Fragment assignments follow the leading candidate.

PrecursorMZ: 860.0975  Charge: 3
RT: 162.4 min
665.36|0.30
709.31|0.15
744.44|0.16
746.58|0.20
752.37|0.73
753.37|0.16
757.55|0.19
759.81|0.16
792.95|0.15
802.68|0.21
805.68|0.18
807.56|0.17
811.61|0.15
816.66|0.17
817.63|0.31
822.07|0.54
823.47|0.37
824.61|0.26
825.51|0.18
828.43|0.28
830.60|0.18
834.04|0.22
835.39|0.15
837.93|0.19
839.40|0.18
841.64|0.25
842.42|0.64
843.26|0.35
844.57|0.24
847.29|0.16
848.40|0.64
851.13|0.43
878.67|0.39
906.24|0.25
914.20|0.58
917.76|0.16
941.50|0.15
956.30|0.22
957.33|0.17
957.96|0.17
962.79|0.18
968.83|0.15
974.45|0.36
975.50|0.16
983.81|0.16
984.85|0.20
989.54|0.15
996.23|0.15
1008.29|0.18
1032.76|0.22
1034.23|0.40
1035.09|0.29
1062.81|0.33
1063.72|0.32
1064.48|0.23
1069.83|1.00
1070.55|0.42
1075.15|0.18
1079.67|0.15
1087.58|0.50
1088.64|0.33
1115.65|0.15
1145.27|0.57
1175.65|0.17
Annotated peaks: 752.37 (y6); 914.20 (b16++); 1145.27 (b20++); 822.07 (b14++); 1087.58 (b9); 1070.55 (b9-NH3); 878.67 (b15++); 823.47 (y7); 974.45 (b8 or y17++); 665.36 (y5); 828.43 (b7-NH3); 746.58 (y13++); 757.55 (b13++); 744.44 (b6); 753.37 (y6 iso1)
Proposed sequence: QLMEELTELPVMVELASDFLDR
Est. probability: 90%
Also possible: none
Calculated mass: 2577.2706 Da
Precursor error: +0.0 ppm
Backbone bonds with an ion: 8 of 21
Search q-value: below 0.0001
Observed mass: 2577.271 Da
Stretches of unproven order: Q1-L6, T7-L9, P10-V13, D18-L20, D21-R22

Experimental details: The sample comes from Magallana gigas. The sample: material: gill mitochondria; extract: phosphoprotein-enriched mitochondrial proteins. Enzyme used for proteolysis: trypsin. Dissociation method: CID. Expect fragment mass errors of up to 0.5 m/z.